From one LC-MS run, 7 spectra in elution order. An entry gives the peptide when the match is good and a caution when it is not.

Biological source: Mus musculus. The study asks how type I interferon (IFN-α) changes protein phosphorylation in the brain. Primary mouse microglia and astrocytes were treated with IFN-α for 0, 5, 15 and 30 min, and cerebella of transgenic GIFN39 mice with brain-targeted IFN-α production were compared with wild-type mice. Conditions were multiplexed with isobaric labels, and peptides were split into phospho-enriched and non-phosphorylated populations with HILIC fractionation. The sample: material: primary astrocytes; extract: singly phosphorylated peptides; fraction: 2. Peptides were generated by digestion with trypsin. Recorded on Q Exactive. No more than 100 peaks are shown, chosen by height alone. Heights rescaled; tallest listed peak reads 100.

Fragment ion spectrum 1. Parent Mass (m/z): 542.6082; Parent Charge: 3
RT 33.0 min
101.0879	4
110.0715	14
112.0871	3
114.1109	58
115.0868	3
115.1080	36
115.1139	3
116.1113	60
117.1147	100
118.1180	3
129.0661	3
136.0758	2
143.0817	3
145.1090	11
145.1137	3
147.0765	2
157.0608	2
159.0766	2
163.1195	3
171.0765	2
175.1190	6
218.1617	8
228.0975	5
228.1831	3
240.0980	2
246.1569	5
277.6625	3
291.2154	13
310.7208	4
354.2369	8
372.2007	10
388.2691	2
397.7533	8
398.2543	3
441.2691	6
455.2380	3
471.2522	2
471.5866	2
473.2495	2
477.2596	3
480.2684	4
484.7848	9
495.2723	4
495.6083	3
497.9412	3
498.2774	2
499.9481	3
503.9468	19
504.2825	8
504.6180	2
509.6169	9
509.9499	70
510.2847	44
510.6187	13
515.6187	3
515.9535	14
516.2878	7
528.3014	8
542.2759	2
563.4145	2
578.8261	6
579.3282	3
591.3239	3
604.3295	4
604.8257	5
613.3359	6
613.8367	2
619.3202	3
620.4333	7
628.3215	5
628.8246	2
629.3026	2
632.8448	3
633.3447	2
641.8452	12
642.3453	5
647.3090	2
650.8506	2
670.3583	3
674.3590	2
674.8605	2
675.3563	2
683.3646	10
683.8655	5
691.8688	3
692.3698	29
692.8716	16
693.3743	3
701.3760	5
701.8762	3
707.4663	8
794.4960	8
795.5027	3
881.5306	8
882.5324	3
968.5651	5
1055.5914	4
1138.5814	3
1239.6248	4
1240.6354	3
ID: (+144.10)-TGS(+79.97)TSSSSSGK(+144.10)K(+144.10)
ID confidence: 98%
Molecular formula: C54[13C]9H113N17[15N]3O27P
Calculated monoisotopic mass: 1624.8035 Da
Intensity explained: 67%
What each peak is:
y1 291.2154
y2 563.4145
y3 620.4333
y3++ 310.7208
y4 707.4663
y4++ 354.2369
y5 794.4960
y5++ 397.7533
y6 881.5306
y6++ 441.2691
y7 968.5651
y7++ 484.7848
y8 1055.5914
y8++ 528.3014
y9++ 578.8261
b1 246.1569
y10-H3PO4++ 613.3359
y11-H3PO4++ 641.8452
b3-H3PO4 372.2007
b4-H3PO4 473.2495
b6-H3PO4 647.3090
b11-H3PO4++ 619.3202
a1 218.1617
parent-H3PO4+++ 509.9499
intact tag 145.1090
reporter ion 114.1109
reporter ion 115.1080
reporter ion 115.1139
reporter ion 116.1113
reporter ion 117.1147
reporter ion iso1 118.1180
y5++ iso1 398.2543
parent-H3PO4+++ iso1 510.2847
parent-H3PO4+++ iso2 510.6187
y9++ iso1 579.3282
y10-H3PO4++ iso1 613.8367
y11-H3PO4++ iso1 642.3453
y5 iso1 795.5027
y6 iso1 882.5324

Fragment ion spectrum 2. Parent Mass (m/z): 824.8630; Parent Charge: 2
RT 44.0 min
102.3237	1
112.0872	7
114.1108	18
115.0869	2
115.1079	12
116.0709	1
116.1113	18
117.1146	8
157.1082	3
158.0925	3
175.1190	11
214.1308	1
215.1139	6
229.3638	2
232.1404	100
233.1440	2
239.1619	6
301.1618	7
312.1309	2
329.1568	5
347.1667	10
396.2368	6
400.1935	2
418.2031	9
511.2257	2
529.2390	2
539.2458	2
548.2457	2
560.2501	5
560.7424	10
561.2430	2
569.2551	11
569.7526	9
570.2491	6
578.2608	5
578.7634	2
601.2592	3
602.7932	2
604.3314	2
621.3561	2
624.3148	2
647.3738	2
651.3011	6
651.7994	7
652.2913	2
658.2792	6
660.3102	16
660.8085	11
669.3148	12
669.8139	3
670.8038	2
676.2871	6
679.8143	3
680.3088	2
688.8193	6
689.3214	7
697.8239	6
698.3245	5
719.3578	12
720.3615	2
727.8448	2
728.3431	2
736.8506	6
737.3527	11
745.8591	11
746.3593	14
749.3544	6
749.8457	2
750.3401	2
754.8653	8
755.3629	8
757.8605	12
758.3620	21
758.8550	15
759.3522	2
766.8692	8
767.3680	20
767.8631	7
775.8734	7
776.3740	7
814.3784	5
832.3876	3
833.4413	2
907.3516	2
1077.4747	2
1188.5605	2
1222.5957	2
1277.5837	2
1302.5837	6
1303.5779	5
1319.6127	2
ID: (+144.10)-S(+79.97)FSRDREEADGR
ID confidence: 95%
Molecular formula: C60[13C]3H102N22[15N]O27P
Calculated monoisotopic mass: 1647.7124 Da
Intensity explained: 52%
What each peak is:
y1 175.1190
y2 232.1404
y3 347.1667
y4 418.2031
y6 676.2871
y7 832.3876
y11++ 669.3148
y1-H2O 157.1082
y1-NH3 158.0925
y2-H2O 214.1308
y2-NH3 215.1139
y3-H2O 329.1568
y4-H2O 400.1935
y5-H2O 529.2390
y6-H2O 658.2792
y7-H2O 814.3784
b4-H3PO4 604.3314
b5-H3PO4 719.3578
b9-H3PO4++ 602.7932
b10-H3PO4 1319.6127
b10-H3PO4++ 660.3102
b11-H3PO4++ 688.8193
parent-H3PO4++ 775.8734
Imm-R-NH3 112.0872
reporter ion 114.1108
reporter ion 115.1079
reporter ion 116.1113
reporter ion 117.1146
y2 iso1 233.1440
b10-H3PO4++ iso1 660.8085
y11++ iso1 669.8139
b11-H3PO4++ iso1 689.3214
b5-H3PO4 iso1 720.3615
parent-H3PO4++ iso1 776.3740

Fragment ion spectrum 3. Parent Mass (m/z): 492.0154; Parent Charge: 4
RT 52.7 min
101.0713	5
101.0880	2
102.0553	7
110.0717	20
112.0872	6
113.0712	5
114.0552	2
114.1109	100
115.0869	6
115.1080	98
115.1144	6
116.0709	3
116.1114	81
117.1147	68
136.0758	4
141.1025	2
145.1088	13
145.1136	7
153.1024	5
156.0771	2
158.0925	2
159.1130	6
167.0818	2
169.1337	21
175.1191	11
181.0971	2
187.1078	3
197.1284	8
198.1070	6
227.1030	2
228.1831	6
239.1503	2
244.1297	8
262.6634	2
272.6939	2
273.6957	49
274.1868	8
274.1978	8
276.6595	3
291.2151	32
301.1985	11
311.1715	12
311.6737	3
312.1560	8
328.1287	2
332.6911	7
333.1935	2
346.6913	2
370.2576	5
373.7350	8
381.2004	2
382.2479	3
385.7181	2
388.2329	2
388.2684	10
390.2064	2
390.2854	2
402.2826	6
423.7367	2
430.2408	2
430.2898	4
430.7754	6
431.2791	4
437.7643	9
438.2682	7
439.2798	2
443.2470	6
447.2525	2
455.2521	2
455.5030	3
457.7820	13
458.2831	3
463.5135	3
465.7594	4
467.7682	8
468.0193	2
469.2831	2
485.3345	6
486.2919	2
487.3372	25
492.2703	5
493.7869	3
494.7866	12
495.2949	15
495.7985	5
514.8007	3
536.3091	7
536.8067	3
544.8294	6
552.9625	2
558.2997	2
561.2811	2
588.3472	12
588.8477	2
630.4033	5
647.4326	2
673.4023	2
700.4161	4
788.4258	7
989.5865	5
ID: (+144.10)-RHNS(+79.97)ASVENVSLRK(+144.10)
ID confidence: 90%
Molecular formula: C73[13C]6H138N27[15N]2O27P
Calculated monoisotopic mass: 1964.0197 Da
Intensity explained: 57%
What each peak is:
y1 291.2151
y4 647.4326
y6++ 430.7754
y7 989.5865
y7++ 495.2949
y8++ 544.8294
y9++ 588.3472
b3++ 276.6595
y1-NH3 274.1868
y2-NH3 430.2898
y4-NH3 630.4033
y7-H2O++ 486.2919
b4-H3PO4++ 311.1715
b5-H3PO4++ 346.6913
b6-H3PO4++ 390.2064
b9-H3PO4++ 561.2811
Imm-E 102.0553
Imm-H 110.0717
Imm-R-NH3 112.0872
intact tag 145.1088
reporter ion 114.1109
reporter ion 115.1080
reporter ion 115.1144
reporter ion 116.1114
reporter ion 117.1147
b4-H3PO4++ iso1 311.6737
y6++ iso1 431.2791
y7++ iso1 495.7985
y9++ iso1 588.8477

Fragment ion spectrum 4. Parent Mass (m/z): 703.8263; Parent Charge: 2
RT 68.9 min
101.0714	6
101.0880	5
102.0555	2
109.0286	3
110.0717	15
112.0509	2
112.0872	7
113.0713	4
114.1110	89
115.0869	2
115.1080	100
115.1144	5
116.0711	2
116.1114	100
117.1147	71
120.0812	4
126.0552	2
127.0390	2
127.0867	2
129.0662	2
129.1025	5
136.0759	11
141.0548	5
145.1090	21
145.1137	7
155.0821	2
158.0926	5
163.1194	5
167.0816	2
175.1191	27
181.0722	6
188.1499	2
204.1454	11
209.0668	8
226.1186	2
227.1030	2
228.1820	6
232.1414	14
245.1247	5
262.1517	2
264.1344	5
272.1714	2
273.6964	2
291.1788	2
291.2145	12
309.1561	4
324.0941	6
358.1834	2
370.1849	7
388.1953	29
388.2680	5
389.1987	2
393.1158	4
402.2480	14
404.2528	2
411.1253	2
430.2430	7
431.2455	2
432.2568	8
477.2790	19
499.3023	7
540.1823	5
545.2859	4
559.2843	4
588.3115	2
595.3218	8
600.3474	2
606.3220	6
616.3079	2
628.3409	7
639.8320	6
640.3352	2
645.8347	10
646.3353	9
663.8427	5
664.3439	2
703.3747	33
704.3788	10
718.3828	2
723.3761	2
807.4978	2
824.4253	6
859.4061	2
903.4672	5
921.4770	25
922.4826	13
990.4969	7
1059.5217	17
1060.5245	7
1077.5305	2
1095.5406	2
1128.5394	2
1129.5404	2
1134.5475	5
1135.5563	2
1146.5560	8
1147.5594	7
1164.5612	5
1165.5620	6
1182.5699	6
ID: (+144.10)-SSS(+79.97)PTQYGLSR
ID confidence: 98%
Molecular formula: C53[13C]3H92N16[15N]O23P
Calculated monoisotopic mass: 1405.6361 Da
Intensity explained: 61%
What each peak is:
y1 175.1191
y2 262.1517
y4 432.2568
y5 595.3218
y6 723.3761
y7 824.4253
y8 921.4770
b1 232.1414
y1-NH3 158.0926
y2-NH3 245.1247
y8-H2O 903.4672
y9-H3PO4 990.4969
y10-H3PO4 1077.5305
b3-H3PO4 388.1953
b10-H3PO4 1134.5475
a1 204.1454
a2 291.1788
Imm-Q 101.0714
Imm-R-NH3 112.0872
Imm-Y 136.0759
intact tag 145.1090
reporter ion 114.1110
reporter ion 115.1080
reporter ion 115.1144
reporter ion 116.1114
reporter ion 117.1147
b3-H3PO4 iso1 389.1987
y8 iso1 922.4826
b10-H3PO4 iso1 1135.5563

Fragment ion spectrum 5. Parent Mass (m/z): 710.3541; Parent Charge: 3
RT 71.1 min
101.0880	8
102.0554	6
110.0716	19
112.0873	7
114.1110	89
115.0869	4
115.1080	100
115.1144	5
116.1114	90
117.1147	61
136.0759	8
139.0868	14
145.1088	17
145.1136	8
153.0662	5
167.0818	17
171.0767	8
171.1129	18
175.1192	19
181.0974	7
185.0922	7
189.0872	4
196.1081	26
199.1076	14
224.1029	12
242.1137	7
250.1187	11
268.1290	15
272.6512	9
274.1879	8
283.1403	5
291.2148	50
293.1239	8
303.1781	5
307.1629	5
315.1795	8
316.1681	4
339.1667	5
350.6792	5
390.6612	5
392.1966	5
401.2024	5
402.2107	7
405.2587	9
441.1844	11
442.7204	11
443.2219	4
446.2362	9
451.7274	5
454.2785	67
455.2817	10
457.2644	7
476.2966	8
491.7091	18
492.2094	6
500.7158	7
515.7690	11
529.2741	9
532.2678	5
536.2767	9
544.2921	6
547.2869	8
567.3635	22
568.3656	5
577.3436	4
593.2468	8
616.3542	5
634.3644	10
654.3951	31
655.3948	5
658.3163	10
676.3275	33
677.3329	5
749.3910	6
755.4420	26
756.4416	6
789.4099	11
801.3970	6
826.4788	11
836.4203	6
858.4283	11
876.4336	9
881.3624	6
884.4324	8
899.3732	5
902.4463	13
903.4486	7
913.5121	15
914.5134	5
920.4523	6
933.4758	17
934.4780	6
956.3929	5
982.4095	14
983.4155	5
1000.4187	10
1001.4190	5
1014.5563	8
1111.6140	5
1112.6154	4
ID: (+144.10)-RSSS(+79.97)SSTTPTSATSLYK(+144.10)
ID confidence: 55%
Could also be: (+144.10)-RSS(+79.97)SSSTTPTSATSLYK(+144.10) 30%; (+144.10)-RS(+79.97)SSSSTTPTSATSLYK(+144.10) 10%; (+144.10)-RSSSS(+79.97)STTPTSATSLYK(+144.10) 5%
These differ only in where the modification sits.
What each peak is for the first candidate:
y1 291.2148
y2 454.2785
y3 567.3635
y4 654.3951
y5 755.4420
y6 826.4788
y7 913.5121
y7++ 457.2644
y8 1014.5563
y9 1111.6140
y1-NH3 274.1879
b4-H3PO4 544.2921
b4-H3PO4++ 272.6512
b5-H3PO4++ 316.1681
b7-H2O 899.3732
b8-H3PO4 920.4523
b8-H2O 1000.4187
b8-H2O++ 500.7158
int(TTPT) 401.2024
Imm-R-NH3 112.0873
Imm-Y 136.0759
intact tag 145.1088
reporter ion 114.1110
reporter ion 115.1080
reporter ion 115.1144
reporter ion 116.1114
reporter ion 117.1147
y2 iso1 455.2817
y3 iso1 568.3656
y4 iso1 655.3948
y5 iso1 756.4416
y7 iso1 914.5134
b8-H2O iso1 1001.4190
y9 iso1 1112.6154

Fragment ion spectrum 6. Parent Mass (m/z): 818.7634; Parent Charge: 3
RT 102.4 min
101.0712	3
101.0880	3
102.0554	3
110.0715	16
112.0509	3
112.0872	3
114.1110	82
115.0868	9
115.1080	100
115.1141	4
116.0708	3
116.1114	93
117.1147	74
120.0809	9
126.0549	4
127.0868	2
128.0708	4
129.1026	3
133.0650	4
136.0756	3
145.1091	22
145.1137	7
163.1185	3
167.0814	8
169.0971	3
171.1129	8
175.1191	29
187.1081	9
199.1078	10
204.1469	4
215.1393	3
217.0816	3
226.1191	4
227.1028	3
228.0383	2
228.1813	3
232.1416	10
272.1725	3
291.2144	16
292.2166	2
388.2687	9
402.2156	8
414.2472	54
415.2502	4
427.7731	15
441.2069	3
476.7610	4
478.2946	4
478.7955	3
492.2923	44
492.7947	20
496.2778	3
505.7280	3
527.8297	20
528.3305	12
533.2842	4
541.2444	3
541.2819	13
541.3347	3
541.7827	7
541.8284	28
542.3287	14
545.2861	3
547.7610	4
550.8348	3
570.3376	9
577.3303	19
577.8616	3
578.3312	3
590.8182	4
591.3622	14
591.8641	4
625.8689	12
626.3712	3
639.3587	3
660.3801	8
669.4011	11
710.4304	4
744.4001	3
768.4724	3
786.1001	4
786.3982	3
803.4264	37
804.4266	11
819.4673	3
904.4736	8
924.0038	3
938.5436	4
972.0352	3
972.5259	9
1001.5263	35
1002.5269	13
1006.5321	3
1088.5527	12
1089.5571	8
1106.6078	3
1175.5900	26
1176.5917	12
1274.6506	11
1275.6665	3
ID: (+144.10)-SLS(+79.97)PAK(+144.10)EVVSSPTPESTTLR
ID confidence: 98%
Molecular formula: C97[13C]6H177N26[15N]2O38P
Calculated monoisotopic mass: 2453.2658 Da
Intensity explained: 79%
What each peak is:
y1 175.1191
y5 577.3303
y7 803.4264
y7++ 402.2156
y8 904.4736
y9 1001.5263
y10 1088.5527
y11 1175.5900
y12 1274.6506
y17++ 972.0352
b1 232.1416
b6++ 476.7610
b7++ 541.2819
b8++ 590.8182
y7-NH3 786.3982
y18-H3PO4++ 1006.5321
b3-H3PO4 414.2472
b6-H3PO4++ 427.7731
b7-H3PO4++ 492.2923
b8-H3PO4++ 541.8284
b9-H3PO4++ 591.3622
a1 204.1469
parent-H3PO4+++ 786.1001
int(PA) 169.0971
int(PT-CO) 171.1129
int(VS) 187.1081
int(PT) 199.1078
int(TL) 215.1393
int(ES) 217.0816
int(PE) 227.1028
int(PAK(+144.10)E) 570.3376
int(PAK(+144.10)EV) 669.4011
int(PAK(+144.10)EVV) 768.4724
Imm-E 102.0554
Imm-R-NH3 112.0872
intact tag 145.1091
reporter ion 114.1110
reporter ion 115.1080
reporter ion 115.1141
reporter ion 116.1114
reporter ion 117.1147
b3-H3PO4 iso1 415.2502
b7-H3PO4++ iso1 492.7947
b7++ iso1 541.7827
b8-H3PO4++ iso1 542.3287
y5 iso1 578.3312
b9-H3PO4++ iso1 591.8641
y7 iso1 804.4266
y9 iso1 1002.5269
y10 iso1 1089.5571
y11 iso1 1176.5917

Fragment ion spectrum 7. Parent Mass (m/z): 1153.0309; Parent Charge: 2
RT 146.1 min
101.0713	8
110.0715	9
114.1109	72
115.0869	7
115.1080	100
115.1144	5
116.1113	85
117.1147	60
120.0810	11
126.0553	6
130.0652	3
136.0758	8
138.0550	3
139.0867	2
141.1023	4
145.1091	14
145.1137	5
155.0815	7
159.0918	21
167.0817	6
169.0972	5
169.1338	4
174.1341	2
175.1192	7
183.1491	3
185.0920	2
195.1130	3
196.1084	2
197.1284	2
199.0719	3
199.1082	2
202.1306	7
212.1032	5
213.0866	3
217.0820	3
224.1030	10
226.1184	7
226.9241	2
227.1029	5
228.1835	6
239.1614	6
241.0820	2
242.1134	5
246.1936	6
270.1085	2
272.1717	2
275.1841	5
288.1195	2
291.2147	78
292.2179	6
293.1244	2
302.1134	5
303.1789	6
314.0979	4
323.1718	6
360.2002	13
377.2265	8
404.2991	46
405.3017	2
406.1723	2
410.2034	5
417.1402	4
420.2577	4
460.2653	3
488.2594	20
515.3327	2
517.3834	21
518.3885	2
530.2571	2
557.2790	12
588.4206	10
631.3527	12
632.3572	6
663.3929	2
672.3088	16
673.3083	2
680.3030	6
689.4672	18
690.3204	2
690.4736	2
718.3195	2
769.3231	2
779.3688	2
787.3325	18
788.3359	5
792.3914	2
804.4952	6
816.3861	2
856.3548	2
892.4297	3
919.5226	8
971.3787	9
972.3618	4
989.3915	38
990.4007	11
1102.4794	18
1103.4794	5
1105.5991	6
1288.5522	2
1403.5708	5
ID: (+144.10)-GTGQS(+79.97)DDSDIWDDTALIK(+144.10)
ID confidence: 75%
Could also be: (+144.10)-GTGQSDDS(+79.97)DIWDDTALIK(+144.10) 20%
These differ only in where the modification sits.
What each peak is for the first candidate:
y1 291.2147
y2 404.2991
y3 517.3834
y4 588.4206
y5 689.4672
y6 804.4952
y7 919.5226
y8 1105.5991
b1 202.1306
b2 303.1789
b3 360.2002
b4 488.2594
b5-H3PO4 557.2790
b6-H3PO4 672.3088
b7-H3PO4 787.3325
b9-H3PO4 989.3915
b10-H3PO4 1102.4794
b11-H3PO4 1288.5522
a1 174.1341
a2 275.1841
a4 460.2653
int(DT-H2O) 199.0719
int(DT) 217.0820
int(DTA-H2O) 270.1085
int(DTA) 288.1195
int(WD) 302.1134
int(WDD) 417.1402
Imm-Q 101.0713
Imm-W 159.0918
intact tag 145.1091
reporter ion 114.1109
reporter ion 115.1080
reporter ion 115.1144
reporter ion 116.1113
reporter ion 117.1147
y1 iso1 292.2179
y2 iso1 405.3017
y3 iso1 518.3885
b6-H3PO4 iso1 673.3083
y5 iso1 690.4736
b7-H3PO4 iso1 788.3359
b9-H3PO4 iso1 990.4007
b10-H3PO4 iso1 1103.4794